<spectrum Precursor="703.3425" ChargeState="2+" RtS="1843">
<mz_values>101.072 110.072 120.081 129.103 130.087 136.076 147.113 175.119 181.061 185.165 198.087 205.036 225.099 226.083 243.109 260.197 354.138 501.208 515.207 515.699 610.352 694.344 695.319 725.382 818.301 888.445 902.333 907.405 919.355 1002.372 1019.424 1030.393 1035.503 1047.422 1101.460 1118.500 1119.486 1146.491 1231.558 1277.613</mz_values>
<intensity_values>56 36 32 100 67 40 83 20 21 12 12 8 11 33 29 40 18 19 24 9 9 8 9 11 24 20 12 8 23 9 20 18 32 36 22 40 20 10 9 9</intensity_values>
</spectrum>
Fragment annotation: a1 = 101.07, Imm-F = 120.08, y1-H2O = 129.10, y1-NH3 = 130.09, Imm-Y = 136.08, y1 = 147.11, b2-H2O = 225.10, b2-NH3 = 226.08, b2 = 243.11, y2 = 260.20, b3-NH3 = 354.14, b4-NH3 = 501.21, y6 = 725.38, b6 = 818.30, y7 = 888.45, b7-NH3 = 902.33, b7 = 919.36, a8 = 1019.42, b8-NH3 = 1030.39, y8 = 1035.50, b8 = 1047.42, b9 = 1146.49, y10 = 1277.61
Putative IDs: {"QNQFYDTQVIK plus a sodium ion in place of a proton (+21.982 Da), site not determined": "90%"}
Protein's organism: Homo sapiens; Measured neutral mass: 1404.670 Da

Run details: Taxon: Homo sapiens. Sample conditions: material: in vitro kinase reaction (recombinant GST-HIF1a); treatment: kinase: PLK1 K82R (kinase-dead control). The peptides result from digestion with trypsin. Instrument and fragmentation method: Q Exactive, HCD.